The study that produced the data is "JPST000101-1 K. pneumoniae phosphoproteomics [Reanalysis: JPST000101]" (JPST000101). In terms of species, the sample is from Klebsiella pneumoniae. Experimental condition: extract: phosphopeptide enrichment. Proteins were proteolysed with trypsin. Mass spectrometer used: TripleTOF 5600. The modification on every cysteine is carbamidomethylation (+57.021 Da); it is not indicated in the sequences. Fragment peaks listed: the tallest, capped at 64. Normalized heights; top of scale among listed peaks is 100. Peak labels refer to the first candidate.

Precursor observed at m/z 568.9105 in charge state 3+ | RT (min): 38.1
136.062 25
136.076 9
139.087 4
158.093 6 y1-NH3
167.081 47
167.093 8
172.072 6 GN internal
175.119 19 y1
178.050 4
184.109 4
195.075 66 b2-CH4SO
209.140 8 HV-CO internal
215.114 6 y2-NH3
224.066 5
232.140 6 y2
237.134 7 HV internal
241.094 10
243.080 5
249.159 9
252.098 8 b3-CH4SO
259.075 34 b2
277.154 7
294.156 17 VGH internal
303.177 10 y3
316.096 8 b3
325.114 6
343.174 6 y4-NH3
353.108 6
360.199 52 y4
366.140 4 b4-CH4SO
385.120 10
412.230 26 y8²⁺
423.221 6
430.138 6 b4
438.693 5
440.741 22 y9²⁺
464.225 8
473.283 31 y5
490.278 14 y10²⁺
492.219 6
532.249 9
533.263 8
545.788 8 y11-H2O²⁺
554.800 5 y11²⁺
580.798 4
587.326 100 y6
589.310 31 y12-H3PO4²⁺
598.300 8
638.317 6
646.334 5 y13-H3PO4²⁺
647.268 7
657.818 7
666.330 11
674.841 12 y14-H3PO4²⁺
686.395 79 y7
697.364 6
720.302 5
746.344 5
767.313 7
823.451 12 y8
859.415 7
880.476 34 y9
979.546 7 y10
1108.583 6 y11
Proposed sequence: (pyro)-QM(ox)GNS(ph)EVGHVNLGAGR
Confidence in the match: 99%
Next best: none
PTMs: cyclisation to pyroglutamate on the N-terminus, oxidation on M2 and phosphorylation on S5 | Molecular formula: C65H106N23O27PS | Calculated mass: 1703.7087 Da | Precursor error: +0.6 ppm | Intensity explained: 71% | Cleavages seen: 14 of 15